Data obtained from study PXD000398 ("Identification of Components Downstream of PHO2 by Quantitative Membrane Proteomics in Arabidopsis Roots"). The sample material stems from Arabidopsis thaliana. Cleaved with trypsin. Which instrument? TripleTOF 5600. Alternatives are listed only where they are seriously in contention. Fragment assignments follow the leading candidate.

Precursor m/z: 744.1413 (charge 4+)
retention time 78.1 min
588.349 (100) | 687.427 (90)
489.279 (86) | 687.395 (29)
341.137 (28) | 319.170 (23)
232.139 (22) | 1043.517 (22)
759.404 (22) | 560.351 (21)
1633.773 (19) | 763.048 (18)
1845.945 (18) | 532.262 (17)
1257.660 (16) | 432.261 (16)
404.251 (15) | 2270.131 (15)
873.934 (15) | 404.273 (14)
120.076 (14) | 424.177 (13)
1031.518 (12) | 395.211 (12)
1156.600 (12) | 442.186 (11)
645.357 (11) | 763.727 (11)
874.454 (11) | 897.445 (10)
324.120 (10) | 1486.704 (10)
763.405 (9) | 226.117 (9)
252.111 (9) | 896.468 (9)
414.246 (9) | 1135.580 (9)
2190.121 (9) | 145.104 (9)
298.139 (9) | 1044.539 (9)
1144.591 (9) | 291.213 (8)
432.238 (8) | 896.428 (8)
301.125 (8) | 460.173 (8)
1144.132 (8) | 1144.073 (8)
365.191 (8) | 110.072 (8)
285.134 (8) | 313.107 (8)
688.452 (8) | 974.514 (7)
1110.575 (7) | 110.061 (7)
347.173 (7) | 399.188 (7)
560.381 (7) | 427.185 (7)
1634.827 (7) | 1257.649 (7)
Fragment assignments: 395.211 (y3); 532.262 (y4); 645.357 (y5); 759.404 (y6); 1043.517 (y8); 1156.600 (y9); 1257.649 (y10); 1486.704 (y12); 1633.773 (y13); 873.934 (y14²⁺); 1845.945 (y15); 1031.518 (y17²⁺); 1144.073 (y19²⁺); 763.048 (y19³⁺); 232.139 (b1); 319.170 (b2); 432.261 (b3); 489.279 (b4); 588.349 (b5); 687.427 (b6); 2270.131 (y19-NH3); 414.246 (b3-H2O); 1110.575 (b10-H2O); 560.351 (a5); 226.117 (internal PQ); 252.111 (internal HN); 285.134 (internal FH); 365.191 (internal HNI); 110.072 (immonium H)
Best candidate: [iTRAQ4plex]-SSIGVVPQDTVLFNDTIFHNIHYGR - very strong, 99%
Modifications: an iTRAQ 4-plex tag on the N-terminus
Elemental formula: C132[13C]3H205N36[15N]O39
Monoisotopic mass: 2972.5266 Da
Matched intensity: 63%
Bond coverage: 18 of 24
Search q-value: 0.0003
Precursor neutral mass: 2972.536 Da
Stretches of unproven order: P7-Q8, D9-T10, N14-D15, F18-H19, Y23-R25